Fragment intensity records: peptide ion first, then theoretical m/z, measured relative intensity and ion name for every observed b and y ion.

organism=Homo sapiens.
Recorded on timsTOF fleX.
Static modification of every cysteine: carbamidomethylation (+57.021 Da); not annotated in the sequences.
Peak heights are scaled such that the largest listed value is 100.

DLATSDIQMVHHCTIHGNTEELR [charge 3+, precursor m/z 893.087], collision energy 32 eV
488.235	62	b5
665.314	97	y11++
716.346	58	b7
761.379	50	y6
818.400	41	y7
917.428	100	y15++
930.430	78	b16++
955.459	14	y8
958.941	88	b17++
1139.029	83	y19++
1189.552	56	y20++
1466.681	10	y12

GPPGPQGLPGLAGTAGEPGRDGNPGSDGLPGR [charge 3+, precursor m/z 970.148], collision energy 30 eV
499.299	8	y5
704.373	9	b8
726.353	17	y15++
970.485	100	b22++
1026.496	7	y11
1103.036	9	y24++
1252.118	14	y27++
1271.674	2	b15

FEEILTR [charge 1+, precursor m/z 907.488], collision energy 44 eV
277.118	66	b2
406.161	100	b3
502.335	52	y4
519.245	37	b4
631.377	49	y5
733.377	20	b6

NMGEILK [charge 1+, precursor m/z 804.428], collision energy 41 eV
303.112	55	b3
373.281	100	y3
432.155	77	b4
545.239	80	b5
559.345	81	y5
658.323	81	b6
690.385	66	y6

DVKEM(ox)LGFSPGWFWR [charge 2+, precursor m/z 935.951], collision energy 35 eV
343.198	79	b3
732.360	76	b6
751.367	9	y5
848.420	99	y6
935.452	100	y7
936.450	96	b8
1082.521	74	y8
1252.626	37	y10

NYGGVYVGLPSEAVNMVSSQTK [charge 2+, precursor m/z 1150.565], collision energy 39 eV
463.251	63	y4
491.225	89	b5
550.283	71	y5
649.352	68	y6
654.288	62	b6
753.357	100	b7
894.435	55	y8
923.462	63	b9
993.503	28	y9
1377.668	31	y13
1547.773	32	y15
1646.842	17	y16

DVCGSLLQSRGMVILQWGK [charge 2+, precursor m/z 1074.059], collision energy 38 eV
631.356	60	y5
744.440	100	y6
960.445	98	b9
1173.568	53	b11
1403.677	45	b13
1516.761	56	b14

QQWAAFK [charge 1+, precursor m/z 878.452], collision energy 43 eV
365.218	73	y3
443.204	47	b3
514.241	66	b4
585.278	100	b5
622.335	96	y5
732.346	20	b6

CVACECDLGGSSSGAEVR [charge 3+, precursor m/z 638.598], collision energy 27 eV
403.230	87	y3
531.289	52	y5
618.321	52	y6
620.217	55	b5
705.353	100	y7
780.247	66	b6
792.385	51	y8
849.406	52	y9
895.274	55	b7
906.428	49	y10
1019.512	41	y11
1122.401	27	b10

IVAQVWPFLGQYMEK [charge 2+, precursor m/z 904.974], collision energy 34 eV
407.196	67	y3
412.255	42	b4
511.324	71	b5
570.259	35	y4
697.403	100	b6
755.339	41	y6
1015.492	38	y8
1112.545	59	y9
1298.624	45	y10
1397.692	23	y11

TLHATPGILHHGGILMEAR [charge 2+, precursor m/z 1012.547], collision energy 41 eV
352.198	100	b3
423.235	67	b4
791.441	13	b8
846.450	61	y8
1500.810	29	y14
1601.858	35	y15

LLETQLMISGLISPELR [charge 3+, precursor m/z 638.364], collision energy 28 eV
417.246	100	y3
514.298	79	y4
601.330	67	y5
714.414	43	y6
829.449	63	b7
884.520	25	y8
1084.636	49	y10